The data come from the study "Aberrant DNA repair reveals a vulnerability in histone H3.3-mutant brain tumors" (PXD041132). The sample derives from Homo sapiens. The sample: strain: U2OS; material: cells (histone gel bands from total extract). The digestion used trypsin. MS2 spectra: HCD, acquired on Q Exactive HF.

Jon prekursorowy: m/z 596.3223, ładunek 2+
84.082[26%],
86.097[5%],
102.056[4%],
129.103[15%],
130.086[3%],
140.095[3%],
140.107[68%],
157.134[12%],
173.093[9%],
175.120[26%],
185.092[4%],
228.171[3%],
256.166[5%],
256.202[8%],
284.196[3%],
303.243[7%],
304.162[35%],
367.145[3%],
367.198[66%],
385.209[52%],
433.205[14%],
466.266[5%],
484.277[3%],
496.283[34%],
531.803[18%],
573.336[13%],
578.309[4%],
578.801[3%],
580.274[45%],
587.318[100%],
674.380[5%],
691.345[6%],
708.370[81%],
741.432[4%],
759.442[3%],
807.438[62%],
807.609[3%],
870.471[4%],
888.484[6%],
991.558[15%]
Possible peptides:
* EAK[+56.0262]VKFEER, 0.90
Mods: propionylation on K3; Chemical formula: C53H86N14O17; Intensity explained: 81%; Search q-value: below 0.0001; Protein match: Large ribosomal subunit protein eL27 (RPL27, P61353); Location: 113-121
Ion assignments:
587.318 prec-H2O++
708.370 y5
367.198 b3-H2O
807.438 y6
385.209 b3
580.274 y4
304.162 y2
496.283 y7++
175.120 y1
84.082 immonium K-NH3
531.803 y8++
991.558 y7
433.205 y3
173.093 a2
256.202 internal-K[+56.0262]V-CO
691.345 y5-NH3
888.484 b7
466.266 b4-H2O
256.166 internal-AK[+56.0262]
741.432 b6-H2O
870.471 b7-H2O
102.056 a1
759.442 b6
484.277 b4
228.171 internal-VK
284.196 internal-K[+56.0262]V